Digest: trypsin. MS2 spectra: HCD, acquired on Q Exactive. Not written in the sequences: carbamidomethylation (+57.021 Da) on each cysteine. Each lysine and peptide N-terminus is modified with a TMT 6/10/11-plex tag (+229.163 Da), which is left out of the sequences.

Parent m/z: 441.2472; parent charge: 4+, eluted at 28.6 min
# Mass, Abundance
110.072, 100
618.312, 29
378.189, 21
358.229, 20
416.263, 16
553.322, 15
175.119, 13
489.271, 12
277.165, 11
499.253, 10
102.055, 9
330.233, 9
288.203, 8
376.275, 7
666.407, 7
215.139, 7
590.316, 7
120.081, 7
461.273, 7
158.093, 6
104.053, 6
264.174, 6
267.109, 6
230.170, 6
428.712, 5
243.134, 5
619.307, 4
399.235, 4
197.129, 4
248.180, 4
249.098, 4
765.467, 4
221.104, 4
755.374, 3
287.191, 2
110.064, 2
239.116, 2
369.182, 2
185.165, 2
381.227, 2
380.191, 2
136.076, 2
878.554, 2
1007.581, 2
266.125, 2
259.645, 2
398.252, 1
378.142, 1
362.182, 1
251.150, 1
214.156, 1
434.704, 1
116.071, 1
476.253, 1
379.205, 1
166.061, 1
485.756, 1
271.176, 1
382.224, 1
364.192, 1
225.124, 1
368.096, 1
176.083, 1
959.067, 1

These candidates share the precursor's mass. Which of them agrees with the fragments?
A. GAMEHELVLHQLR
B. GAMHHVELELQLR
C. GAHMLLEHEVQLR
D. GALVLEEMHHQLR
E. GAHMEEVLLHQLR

A fits best. b and y ions matched: 16 for A, 6 for B, 5 for C, 7 for D and 12 for E.

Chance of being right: 0.99
Fragment assignments: 175.119 y1+, 288.203 y2+, 416.263 y3+, 553.322 y4+, 277.165 y4++, 666.407 y5+, 765.467 y6+, 878.554 y7+, 382.224 y9+++, 287.191 b1+, 358.229 b2+, 489.271 b3+, 618.312 b4+, 755.374 b5+, 378.189 b5++, 499.253 b7++, 158.093 y1-NH3+, 271.176 y2-NH3+, 398.252 y3-H2O+, 399.235 y3-NH3+, 369.182 b5-H2O++, 330.233 a2+, 461.273 a3+, 590.316 a4+, 215.139 internal EL-CO, 225.124 internal EL-H2O, 239.116 internal EH-CO, 243.134 internal EL, 249.098 internal EH-H2O, 251.150 internal LH, 266.125 internal HQ, 267.109 internal EH, 362.182 internal HEL-H2O, 380.191 internal HEL, 102.055 immonium E, 104.053 immonium M, 110.072 immonium H, 230.170 whole tag